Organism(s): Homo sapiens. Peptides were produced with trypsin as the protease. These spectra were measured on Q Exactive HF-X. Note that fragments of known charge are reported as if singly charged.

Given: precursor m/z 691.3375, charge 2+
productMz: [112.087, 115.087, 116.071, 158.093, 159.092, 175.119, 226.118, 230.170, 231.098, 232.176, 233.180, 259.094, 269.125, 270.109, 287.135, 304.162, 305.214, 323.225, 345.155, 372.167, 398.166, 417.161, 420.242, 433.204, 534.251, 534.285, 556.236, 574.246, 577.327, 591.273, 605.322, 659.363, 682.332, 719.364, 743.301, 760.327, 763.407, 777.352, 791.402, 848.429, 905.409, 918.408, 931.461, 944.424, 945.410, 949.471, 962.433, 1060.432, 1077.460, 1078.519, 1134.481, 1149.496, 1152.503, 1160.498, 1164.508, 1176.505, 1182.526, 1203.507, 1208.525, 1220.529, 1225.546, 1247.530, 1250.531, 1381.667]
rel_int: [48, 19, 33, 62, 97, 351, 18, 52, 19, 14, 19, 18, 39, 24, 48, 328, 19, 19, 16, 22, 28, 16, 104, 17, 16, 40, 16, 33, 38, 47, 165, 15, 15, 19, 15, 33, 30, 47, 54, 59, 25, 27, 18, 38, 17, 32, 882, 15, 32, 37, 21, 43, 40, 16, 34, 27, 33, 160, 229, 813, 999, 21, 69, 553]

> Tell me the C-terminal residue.
Arginine [R].

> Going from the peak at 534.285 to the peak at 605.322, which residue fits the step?
A gap of 71.037 fits alanine (A), residue mass 71.037.

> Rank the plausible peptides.
1) (+304.21)-DGGAWGTEQ(+0.98)R - 0.99

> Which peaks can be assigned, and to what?
imm(R-NH3) at 112.087, y1-NH3 at 158.093, imm(W) at 159.092, y1 at 175.119, internal-TE at 231.098, internal-EQ(+0.98) at 259.094, y2-NH3 at 287.135, y2 at 304.162, intact tag at 305.214, internal-WGT at 345.155, internal-GGAW at 372.167, internal-GTEQ(+0.98) at 417.161, b1 at 420.242, y3 at 433.204, y4 at 534.251, b3 at 534.285, y5-NH3 at 574.246, a4 at 577.327, y5 at 591.273, b4 at 605.322, prec-H2O^2 at 682.332, y6-NH3 at 760.327, a5 at 763.407, y6 at 777.352, b5 at 791.402, b6 at 848.429, y8 at 905.409, b7-H2O at 931.461, y9-H2O at 944.424, y9-NH3 at 945.410, b7 at 949.471, y9 at 962.433, b8 at 1078.519, prec at 1381.667

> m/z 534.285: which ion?
The signal at m/z 534.285 corresponds to b3, namely the first 3 residues (DGG), charge 1+.

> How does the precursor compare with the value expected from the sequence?
Theory gives m/z 691.3370; the error is then +0.7 ppm.